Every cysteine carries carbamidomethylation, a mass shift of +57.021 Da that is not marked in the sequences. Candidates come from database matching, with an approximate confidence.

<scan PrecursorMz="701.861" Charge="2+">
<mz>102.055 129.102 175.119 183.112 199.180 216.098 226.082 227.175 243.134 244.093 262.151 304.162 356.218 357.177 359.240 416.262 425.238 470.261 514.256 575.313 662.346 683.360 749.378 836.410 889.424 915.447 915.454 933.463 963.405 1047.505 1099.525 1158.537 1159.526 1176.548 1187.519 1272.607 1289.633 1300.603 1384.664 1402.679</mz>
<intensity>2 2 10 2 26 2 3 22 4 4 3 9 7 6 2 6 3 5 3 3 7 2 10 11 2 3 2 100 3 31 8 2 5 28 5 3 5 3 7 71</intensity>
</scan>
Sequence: ILENPSSSSEALR 99%
Theoretical neutral mass: 1401.7100 Da | Explained intensity: 70% | Bonds covered: 11 of 12 | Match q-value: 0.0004 | Observed mass: 1401.707 Da | Residues whose order the peaks leave open: A11-L12
Interpreted peaks: Imm-E 102.06; y1 175.12; a2 199.18; internal EN-CO 216.10; internal EN-H2O 226.08; b2 227.18; internal LE 243.13; internal EN 244.09; b3 356.22; internal LEN 357.18; y3 359.24; b4 470.26; y5 575.31; y6 662.35; y7 749.38; y8 836.41; b9 915.45; y9-H2O 915.45; y9 933.46; y10 1047.51; y11-H2O 1158.54; y11-NH3 1159.53; y11 1176.55; y12-NH3 1272.61; y12 1289.63

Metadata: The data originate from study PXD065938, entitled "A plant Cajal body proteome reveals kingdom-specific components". The biological source of the sample is Nicotiana benthamiana. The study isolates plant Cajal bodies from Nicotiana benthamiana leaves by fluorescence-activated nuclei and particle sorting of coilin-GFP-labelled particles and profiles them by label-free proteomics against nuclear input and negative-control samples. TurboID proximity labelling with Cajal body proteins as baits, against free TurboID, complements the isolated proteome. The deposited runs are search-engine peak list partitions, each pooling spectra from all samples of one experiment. Experimental condition: material: leaf nuclear fractions and isolated Cajal bodies; extract: fluorescence-activated sorted nuclei and particles, crosslink reversed; method: label-free, Orbitrap Exploris 480, top20 HCD; pooled peak list. The protein sample was treated with trypsin for digestion. The software merged each recognised isotope cluster into one peak at charge 1.